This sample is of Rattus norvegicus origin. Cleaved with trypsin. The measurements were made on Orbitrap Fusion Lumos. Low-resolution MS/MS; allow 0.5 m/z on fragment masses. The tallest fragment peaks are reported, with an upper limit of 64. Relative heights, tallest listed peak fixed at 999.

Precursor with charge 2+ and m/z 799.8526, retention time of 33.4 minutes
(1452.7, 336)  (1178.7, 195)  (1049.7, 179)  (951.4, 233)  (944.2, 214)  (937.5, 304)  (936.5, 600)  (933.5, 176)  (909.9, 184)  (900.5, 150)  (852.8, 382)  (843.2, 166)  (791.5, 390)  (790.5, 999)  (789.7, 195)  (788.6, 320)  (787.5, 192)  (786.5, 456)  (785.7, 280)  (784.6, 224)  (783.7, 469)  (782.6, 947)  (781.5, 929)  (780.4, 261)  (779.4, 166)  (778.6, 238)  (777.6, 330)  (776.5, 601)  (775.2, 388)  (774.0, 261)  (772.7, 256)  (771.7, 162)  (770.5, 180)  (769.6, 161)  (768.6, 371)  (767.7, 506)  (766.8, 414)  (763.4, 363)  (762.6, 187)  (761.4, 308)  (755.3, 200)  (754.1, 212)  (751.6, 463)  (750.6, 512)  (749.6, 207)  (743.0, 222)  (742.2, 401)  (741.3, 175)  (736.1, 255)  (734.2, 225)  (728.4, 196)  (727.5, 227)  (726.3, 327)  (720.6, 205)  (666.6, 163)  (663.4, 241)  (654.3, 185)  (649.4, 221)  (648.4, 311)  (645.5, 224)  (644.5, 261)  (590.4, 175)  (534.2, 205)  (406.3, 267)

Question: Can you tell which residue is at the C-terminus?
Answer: Lysine, symbol K.

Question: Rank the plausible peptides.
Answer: GSFEELC[Carbamidomethyl]QNQC[Carbamidomethyl]VK (confidence 99%)

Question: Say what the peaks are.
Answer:
* 406.3 = y3
* 534.2 = y4
* 648.4 = y5
* 654.3 = y10^2
* 663.4 = b6
* 771.7 = y12^2
* 776.5 = y6
* 777.6 = y6+i
* 790.5 = parent-18^2
* 933.5 = b8-18
* 936.5 = y7
* 937.5 = y7+i
* 951.4 = b8
* 1049.7 = y8
* 1178.7 = y9
* 1452.7 = b12

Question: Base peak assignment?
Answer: At m/z 790.5 the ion is parent-18^2, which denotes the whole peptide after loss of water.

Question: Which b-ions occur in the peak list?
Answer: b6, b8 and b12.

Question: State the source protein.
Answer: Long-chain-fatty-acid--CoA ligase 5 (Acsl5, O88813), residues 604 to 616.

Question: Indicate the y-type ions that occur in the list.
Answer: y3, y4, y5, y6, y7, y8, y9, y10 and y12.